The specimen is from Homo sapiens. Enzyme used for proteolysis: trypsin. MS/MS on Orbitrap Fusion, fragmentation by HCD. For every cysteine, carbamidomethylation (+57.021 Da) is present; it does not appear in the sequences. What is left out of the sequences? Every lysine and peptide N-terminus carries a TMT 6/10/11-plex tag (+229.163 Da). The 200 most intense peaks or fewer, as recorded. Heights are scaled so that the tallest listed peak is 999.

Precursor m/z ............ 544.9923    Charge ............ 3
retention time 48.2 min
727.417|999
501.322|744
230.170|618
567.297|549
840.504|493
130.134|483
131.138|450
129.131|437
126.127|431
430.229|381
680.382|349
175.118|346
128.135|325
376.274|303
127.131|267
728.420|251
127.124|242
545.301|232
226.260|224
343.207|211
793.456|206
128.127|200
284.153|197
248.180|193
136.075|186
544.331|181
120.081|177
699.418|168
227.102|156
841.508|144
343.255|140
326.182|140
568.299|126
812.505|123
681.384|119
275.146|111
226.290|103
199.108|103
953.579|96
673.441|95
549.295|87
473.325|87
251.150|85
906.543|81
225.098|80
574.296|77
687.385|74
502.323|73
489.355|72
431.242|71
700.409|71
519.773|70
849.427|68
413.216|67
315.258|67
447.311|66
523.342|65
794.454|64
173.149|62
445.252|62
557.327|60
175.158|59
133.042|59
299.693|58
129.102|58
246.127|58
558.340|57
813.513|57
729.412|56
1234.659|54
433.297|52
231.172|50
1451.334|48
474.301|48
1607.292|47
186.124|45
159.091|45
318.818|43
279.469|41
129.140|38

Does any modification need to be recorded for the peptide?
No modification to report.

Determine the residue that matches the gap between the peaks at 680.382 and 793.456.
That is a gap of 113.074, so it matches leucine or isoleucine (L/I) (residue mass 113.084).

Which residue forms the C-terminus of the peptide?
Arginine, symbol R.

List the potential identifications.
ISAPELLLHSPAR (99%)

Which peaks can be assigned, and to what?
126.127 = reporter, 127.124 = reporter, 127.131 = reporter, 128.127 = reporter, 128.135 = reporter, 129.131 = reporter, 129.140 = reporter, 130.134 = reporter, 131.138 = reporter, 175.118 = y1, 199.108 = PE-CO internal, 225.098 = HS internal, 227.102 = PE internal, 230.170 = tag ion, 231.172 = tag ion M+1, 251.150 = LH internal, 275.146 = y5-H2O^2, 284.153 = y5^2, 315.258 = a1, 326.182 = y3-NH3, 343.207 = y3, 343.255 = b1, 413.216 = y4-NH3, 473.325 = a3, 501.322 = b3, 502.323 = b3 M+1, 549.295 = y5-H2O, 567.297 = y5, 568.299 = y5 M+1, 680.382 = y6, 681.384 = y6 M+1, 699.418 = a5, 727.417 = b5, 728.420 = b5 M+1, 793.456 = y7, 794.454 = y7 M+1, 812.505 = a6, 813.513 = a6 M+1, 840.504 = b6, 841.508 = b6 M+1, 906.543 = y8, 953.579 = b7